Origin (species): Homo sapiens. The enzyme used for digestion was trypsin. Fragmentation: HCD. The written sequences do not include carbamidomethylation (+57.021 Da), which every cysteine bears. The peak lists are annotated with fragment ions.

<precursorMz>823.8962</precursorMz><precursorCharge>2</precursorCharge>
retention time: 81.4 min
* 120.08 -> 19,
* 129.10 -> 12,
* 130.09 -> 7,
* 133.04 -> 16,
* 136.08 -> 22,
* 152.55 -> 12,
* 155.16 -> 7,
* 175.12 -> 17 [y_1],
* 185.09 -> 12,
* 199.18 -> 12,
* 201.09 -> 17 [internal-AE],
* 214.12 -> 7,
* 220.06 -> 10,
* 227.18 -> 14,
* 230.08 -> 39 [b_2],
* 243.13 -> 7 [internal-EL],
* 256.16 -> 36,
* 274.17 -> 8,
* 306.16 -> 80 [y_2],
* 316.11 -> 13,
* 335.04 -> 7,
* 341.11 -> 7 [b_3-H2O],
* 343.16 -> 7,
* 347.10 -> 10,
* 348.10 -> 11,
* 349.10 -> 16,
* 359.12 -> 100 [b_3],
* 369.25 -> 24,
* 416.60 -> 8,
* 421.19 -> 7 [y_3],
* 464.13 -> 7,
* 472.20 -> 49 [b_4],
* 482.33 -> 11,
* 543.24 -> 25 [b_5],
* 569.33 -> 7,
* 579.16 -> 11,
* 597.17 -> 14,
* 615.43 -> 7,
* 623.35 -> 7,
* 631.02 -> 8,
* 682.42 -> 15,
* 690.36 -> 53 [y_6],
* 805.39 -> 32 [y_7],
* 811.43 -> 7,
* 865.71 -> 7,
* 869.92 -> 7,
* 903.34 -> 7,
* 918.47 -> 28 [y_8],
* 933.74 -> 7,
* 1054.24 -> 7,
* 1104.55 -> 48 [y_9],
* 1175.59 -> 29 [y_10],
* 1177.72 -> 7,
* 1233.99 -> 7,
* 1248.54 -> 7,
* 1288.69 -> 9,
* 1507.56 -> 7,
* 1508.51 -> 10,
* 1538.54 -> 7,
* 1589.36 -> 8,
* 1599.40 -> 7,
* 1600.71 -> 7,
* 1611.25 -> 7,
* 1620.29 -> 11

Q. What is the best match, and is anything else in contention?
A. (carb)-DAELAWIDGVLDMR
Posterior probability: 0.99